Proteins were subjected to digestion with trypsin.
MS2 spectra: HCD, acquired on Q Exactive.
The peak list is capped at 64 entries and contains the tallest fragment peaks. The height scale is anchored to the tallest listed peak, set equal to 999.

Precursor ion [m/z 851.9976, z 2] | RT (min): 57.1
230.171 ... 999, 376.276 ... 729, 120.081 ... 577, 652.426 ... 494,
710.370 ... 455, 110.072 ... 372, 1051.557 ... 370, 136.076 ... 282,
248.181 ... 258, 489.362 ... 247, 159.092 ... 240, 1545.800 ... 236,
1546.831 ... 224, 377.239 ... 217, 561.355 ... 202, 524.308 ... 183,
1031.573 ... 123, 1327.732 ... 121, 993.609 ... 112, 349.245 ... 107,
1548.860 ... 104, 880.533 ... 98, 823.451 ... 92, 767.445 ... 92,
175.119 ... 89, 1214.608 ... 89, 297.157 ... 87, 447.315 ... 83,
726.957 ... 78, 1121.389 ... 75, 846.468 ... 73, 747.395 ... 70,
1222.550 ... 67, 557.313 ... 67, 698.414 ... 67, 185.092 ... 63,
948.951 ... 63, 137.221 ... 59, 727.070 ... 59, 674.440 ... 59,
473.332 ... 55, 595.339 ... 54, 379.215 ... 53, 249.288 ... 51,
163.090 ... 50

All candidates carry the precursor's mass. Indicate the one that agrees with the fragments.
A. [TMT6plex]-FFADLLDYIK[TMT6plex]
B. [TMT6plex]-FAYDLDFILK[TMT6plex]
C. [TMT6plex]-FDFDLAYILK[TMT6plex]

[TMT6plex]-FFADLLDYIK[TMT6plex], choice A. Matches (b and y ions) = 14 for A, 5 for B and 5 for C.

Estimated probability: 99%
Fragment annotation: imm. F (120.081) | imm. Y (136.076) | tag ion (230.171) | a1 (349.245) | y1 (376.276) | b1 (377.239) | y2 (489.362) | b2 (524.308) | b3 (595.339) | y3 (652.426) | b4 (710.370) | y4 (767.445) | b5 (823.451) | y5 (880.533) | y6 (993.609) | b7 (1051.557) | b8 (1214.608) | b9 (1327.732)